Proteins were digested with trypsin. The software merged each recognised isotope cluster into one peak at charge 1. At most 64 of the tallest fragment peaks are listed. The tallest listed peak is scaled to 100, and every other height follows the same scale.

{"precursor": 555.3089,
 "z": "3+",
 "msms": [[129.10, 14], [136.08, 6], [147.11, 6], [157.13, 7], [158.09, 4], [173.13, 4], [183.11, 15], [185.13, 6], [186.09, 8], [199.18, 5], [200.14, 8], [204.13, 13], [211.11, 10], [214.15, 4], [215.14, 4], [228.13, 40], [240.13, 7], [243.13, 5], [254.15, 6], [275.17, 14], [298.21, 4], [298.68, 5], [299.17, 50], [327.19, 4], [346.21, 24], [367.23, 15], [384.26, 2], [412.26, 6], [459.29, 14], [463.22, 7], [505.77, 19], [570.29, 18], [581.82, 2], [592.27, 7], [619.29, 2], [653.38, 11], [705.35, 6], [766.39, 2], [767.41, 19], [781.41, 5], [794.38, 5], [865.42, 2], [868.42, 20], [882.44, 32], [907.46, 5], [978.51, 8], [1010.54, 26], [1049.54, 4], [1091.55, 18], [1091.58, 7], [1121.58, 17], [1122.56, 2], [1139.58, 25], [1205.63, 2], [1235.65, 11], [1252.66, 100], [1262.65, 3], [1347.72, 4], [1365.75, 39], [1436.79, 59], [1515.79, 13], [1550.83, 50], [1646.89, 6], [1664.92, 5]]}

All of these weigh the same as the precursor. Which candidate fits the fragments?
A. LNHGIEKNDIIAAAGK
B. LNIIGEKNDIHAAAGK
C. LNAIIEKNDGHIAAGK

C: LNAIIEKNDGHIAAGK. Ion types: b and y; matched: 7 for A, 7 for B and 21 for C.

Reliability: 0.99
Interpreted peaks: [(129.10, "y1-H2O"), (147.11, "y1"), (157.13, "internal AI-CO"), (158.09, "internal NA-CO"), (185.13, "internal AI"), (186.09, "internal NA"), (200.14, "a2"), (204.13, "y2"), (211.11, "b2-NH3"), (215.14, "internal IE-CO"), (228.13, "b2"), (243.13, "internal IE"), (275.17, "y3"), (298.21, "internal AII"), (298.68, "y6(2+)"), (299.17, "b3"), (327.19, "y7(2+)"), (346.21, "y4"), (384.26, "a4"), (412.26, "b4"), (459.29, "y5"), (505.77, "y10(2+)"), (570.29, "y11(2+)"), (653.38, "y7"), (767.41, "y15-NH3(2+)"), (865.42, "y9-NH3"), (882.44, "y9"), (1010.54, "y10"), (1121.58, "y11-H2O"), (1122.56, "y11-NH3"), (1139.58, "y11"), (1205.63, "b11"), (1252.66, "y12"), (1365.75, "y13"), (1436.79, "y14"), (1550.83, "y15")]